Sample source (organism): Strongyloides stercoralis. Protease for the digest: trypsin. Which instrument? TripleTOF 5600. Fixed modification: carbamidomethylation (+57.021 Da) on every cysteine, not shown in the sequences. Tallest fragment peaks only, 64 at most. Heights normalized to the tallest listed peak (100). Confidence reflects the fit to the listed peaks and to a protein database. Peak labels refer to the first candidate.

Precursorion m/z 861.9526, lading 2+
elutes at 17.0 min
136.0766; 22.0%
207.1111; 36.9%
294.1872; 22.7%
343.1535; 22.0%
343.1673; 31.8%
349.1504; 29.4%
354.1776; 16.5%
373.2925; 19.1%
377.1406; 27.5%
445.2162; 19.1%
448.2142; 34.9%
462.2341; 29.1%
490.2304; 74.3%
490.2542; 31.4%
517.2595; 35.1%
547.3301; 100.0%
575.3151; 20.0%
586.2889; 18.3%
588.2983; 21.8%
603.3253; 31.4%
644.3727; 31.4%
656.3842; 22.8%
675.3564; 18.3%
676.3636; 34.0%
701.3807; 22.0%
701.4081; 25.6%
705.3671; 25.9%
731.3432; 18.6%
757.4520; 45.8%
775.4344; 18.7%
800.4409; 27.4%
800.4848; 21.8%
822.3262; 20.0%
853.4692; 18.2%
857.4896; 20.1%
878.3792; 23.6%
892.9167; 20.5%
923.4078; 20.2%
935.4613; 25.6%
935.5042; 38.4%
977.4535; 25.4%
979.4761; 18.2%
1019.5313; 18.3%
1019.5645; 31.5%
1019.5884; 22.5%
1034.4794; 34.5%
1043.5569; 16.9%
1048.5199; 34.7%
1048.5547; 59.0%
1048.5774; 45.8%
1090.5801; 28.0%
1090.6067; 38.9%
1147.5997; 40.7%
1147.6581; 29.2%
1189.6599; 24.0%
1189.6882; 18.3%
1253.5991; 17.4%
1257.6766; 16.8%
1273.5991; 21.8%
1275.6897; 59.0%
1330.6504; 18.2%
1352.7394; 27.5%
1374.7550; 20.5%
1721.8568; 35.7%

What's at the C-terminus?
Lysine, written K.

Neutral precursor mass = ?
1721.891 Da; that is (m/z − 1.00728) times 2.

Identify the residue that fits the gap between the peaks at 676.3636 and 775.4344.
Subtraction gives 99.0708, which matches the residue mass of valine (V) (99.0684).

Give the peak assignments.
547.3301 -> y5; 676.3636 -> y6 +E; 775.4344 -> y7 +V; 935.4613 -> y8 +C; 1048.5547 -> y9 +I; 1147.5997 -> y10 +V; 1275.6897 -> y11 +Q; 1374.7550 -> y12 +V; 349.1504 -> b3 +SFN; 448.2142 -> b4 +V; 675.3564 -> b6 +QV; 1273.5991 -> b11; 1330.6504 -> b12 +G; 1257.6766 -> y11-H2O; 207.1111 -> a2

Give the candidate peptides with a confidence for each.
SFNVQVICVEPGVFK (almost certain, 99%)

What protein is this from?
Signal recognition particle subunit SRP54 (A0AAF5CSA8), residues 746 to 760 (other genes whose proteins hold it: 2).

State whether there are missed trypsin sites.
Missed sites: 0.

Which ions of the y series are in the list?
y5, y6, y7, y8, y9, y10, y11 and y12.

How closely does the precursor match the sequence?
Taking 861.9478 as the calculated m/z, the error equals +5.6 ppm.